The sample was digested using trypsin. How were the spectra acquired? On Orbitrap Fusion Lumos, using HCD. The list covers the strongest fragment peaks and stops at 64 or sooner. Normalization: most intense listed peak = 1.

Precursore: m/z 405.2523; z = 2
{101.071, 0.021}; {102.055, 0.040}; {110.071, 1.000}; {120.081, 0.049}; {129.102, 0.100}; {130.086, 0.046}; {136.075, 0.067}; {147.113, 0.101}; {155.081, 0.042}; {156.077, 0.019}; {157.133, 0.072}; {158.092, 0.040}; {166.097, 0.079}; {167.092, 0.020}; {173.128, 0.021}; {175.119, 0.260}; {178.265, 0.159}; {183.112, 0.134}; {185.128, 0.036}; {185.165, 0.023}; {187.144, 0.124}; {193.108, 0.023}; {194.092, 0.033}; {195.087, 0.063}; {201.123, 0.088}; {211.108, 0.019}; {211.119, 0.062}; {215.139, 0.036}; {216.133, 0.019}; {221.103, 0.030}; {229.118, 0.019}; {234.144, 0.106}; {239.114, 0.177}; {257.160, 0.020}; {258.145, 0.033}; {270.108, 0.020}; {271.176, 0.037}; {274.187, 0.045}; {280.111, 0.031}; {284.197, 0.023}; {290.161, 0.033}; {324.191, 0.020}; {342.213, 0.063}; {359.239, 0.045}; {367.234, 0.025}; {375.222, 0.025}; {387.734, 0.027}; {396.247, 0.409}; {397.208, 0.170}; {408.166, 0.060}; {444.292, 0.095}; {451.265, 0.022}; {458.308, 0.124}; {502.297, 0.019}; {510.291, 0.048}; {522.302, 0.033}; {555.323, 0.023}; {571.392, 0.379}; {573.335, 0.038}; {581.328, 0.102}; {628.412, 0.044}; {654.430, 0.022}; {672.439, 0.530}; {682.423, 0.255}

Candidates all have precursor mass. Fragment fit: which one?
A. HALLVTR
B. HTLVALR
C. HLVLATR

The answer is B. Count the b and y ions that match: 2 for A, 8 for B and 2 for C.

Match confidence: near certain
Peak identities: y1 175.119, y3 359.239, y4 458.308, y5 571.392, y6 672.439, b2 239.114, b4 451.265, b5 522.302, y1-17 158.092, y2-17 271.176, y3-17 342.213, y6-18 654.430, b2-18 221.103, a2 211.119, prec-18^2+ 396.247, int(AL-28) 157.133, int(AL) 185.128, int(TL-28) 187.144, int(TL) 215.139, int(LVA) 284.197, immonium H 110.071